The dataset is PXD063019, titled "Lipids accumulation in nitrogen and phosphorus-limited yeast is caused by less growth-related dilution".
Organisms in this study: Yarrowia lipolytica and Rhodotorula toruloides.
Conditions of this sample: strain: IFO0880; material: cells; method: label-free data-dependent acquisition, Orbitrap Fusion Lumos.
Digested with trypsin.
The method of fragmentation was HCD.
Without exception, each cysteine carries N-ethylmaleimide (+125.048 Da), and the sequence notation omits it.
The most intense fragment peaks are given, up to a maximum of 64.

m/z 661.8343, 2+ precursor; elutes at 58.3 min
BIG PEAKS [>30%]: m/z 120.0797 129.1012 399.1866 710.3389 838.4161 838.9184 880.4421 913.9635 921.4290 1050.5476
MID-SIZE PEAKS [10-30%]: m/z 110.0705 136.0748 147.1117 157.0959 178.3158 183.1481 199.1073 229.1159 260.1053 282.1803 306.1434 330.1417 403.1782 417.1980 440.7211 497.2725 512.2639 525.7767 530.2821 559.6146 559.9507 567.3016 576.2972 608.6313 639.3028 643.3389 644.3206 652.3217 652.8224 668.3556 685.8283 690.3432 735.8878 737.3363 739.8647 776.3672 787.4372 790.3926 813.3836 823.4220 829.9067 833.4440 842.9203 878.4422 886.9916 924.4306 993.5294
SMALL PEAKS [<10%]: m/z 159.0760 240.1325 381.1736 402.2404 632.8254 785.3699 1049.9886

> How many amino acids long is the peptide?
The peptide is 12 residues long.

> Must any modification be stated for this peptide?
No, nothing to report.

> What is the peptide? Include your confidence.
{"GNTGIGLAHVCR": 0.99}

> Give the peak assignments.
{"immonium H": 110.07, "b4+": 330.14, "y2+": 403.18, "y7++": 440.72, "y8++": 497.27, "y9++": 525.78, "y10-H2O++": 567.30, "y10++": 576.30, "y4+": 639.30, "precursor-H2O++": 652.82, "y5+": 710.34, "y6+": 823.42, "y7+": 880.44, "y8+": 993.53, "y9+": 1050.55}

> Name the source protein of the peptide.
Cysteine synthase 1 (B0I71DRAFT_126578, A0A1D8NNH5, Yarrowia lipolytica), residues 109 to 120; number of other genes with the same peptide: 4.

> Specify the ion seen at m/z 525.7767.
m/z: 525.7767 | Ion: y9++ | Description: the last 9 residues (GIGLAHVCR), charge 2+